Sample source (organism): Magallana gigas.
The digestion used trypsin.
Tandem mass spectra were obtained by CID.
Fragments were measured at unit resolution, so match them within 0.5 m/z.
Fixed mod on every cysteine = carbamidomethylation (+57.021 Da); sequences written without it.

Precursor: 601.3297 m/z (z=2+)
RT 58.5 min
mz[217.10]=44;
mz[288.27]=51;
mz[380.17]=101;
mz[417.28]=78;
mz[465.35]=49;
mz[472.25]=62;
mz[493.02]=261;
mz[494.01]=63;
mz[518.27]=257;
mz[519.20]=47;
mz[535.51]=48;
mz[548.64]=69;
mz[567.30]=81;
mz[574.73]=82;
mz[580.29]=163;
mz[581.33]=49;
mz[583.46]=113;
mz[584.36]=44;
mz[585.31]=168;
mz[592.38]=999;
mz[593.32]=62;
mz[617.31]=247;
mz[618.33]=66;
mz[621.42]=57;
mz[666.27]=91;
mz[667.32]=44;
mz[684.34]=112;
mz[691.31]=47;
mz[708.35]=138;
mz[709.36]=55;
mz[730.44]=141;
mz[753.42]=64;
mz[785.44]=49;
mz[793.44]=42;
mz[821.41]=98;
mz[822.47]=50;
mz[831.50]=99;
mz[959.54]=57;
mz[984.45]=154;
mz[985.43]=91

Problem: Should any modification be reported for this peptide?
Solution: None to report.

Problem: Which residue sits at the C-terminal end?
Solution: The residue is arginine (R).

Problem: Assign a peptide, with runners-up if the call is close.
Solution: GGQQTLVTELR [99%]

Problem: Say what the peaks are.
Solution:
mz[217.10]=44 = ?;
mz[288.27]=51 = y2;
mz[380.17]=101 = ?;
mz[417.28]=78 = y3;
mz[465.35]=49 = ?;
mz[472.25]=62 = b5;
mz[493.02]=261 = ?;
mz[494.01]=63 = ?;
mz[518.27]=257 = y4;
mz[519.20]=47 = y4 isotope;
mz[535.51]=48 = ?;
mz[548.64]=69 = ?;
mz[567.30]=81 = b6-H2O;
mz[574.73]=82 = ?;
mz[580.29]=163 = ?;
mz[581.33]=49 = ?;
mz[583.46]=113 = ?;
mz[584.36]=44 = ?;
mz[585.31]=168 = b6;
mz[592.38]=999 = precursor-H2O^2+;
mz[593.32]=62 = ?;
mz[617.31]=247 = y5;
mz[618.33]=66 = y5 isotope;
mz[621.42]=57 = ?;
mz[666.27]=91 = b7-H2O;
mz[667.32]=44 = ?;
mz[684.34]=112 = b7;
mz[691.31]=47 = ?;
mz[708.35]=138 = ?;
mz[709.36]=55 = ?;
mz[730.44]=141 = y6;
mz[753.42]=64 = ?;
mz[785.44]=49 = b8;
mz[793.44]=42 = ?;
mz[821.41]=98 = ?;
mz[822.47]=50 = ?;
mz[831.50]=99 = y7;
mz[959.54]=57 = y8;
mz[984.45]=154 = ?;
mz[985.43]=91 = ?

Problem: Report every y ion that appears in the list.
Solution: y2, y3, y4, y5, y6, y7 and y8.

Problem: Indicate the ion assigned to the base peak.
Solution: The annotation at m/z 592.38 is precursor-H2O^2+, which stands for the whole peptide after loss of water.

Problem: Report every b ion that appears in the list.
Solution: b5, b6, b7 and b8.